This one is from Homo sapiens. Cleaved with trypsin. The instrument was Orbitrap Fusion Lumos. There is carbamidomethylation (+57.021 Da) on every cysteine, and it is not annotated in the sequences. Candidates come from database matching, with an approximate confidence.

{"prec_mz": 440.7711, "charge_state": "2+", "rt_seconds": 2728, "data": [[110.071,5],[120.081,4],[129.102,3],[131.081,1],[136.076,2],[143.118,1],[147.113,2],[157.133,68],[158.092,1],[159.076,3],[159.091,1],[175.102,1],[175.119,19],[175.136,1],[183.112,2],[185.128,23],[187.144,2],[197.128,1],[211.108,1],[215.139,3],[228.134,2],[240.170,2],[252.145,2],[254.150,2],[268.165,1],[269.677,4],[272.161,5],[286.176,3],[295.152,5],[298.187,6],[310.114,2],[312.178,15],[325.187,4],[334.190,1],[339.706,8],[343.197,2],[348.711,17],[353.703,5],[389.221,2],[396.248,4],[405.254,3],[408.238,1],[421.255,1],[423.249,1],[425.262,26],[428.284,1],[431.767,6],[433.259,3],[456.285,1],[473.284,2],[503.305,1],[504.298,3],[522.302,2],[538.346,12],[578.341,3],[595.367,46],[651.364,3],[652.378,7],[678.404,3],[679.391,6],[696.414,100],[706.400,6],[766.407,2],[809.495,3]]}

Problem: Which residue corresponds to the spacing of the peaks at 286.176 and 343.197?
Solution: Here the gap is 57.021, a match for glycine (G) with its residue mass of 57.021.

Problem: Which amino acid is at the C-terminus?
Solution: R = arginine.

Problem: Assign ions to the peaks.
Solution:
696.414 y(6)
157.133 a(2)
595.367 y(5)
425.262 y(3)
185.128 b(2)
175.119 y(1)
348.711 y(6)^2
312.178 y(2)
538.346 y(4)
339.706 y(6)-H2O^2
679.391 y(6)-NH3
298.187 y(5)^2
431.767 p-H2O^2
110.071 imm(H)
272.161 internal LTG
295.152 y(2)-NH3
325.187 b(4)-H2O
396.248 y(7)-H2O^2
269.677 y(4)^2
678.404 y(6)-H2O
405.254 y(7)^2
215.139 internal LT
159.076 internal TG
809.495 y(7)
286.176 b(3)
578.341 y(5)-NH3
343.197 b(4)
254.150 internal LTG-H2O
187.144 internal LT-CO
158.092 y(1)-NH3
428.284 a(5)
408.238 y(3)-NH3
197.128 internal LT-H2O
268.165 b(3)-H2O
131.081 internal TG-CO
421.255 internal GLLH
456.285 b(5)

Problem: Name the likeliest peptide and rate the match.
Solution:
- ALTGLLHR: 99%

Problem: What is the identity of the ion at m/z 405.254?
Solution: That peak, m/z 405.254, is y(7)^2: the last 7 residues (LTGLLHR), charge 2+.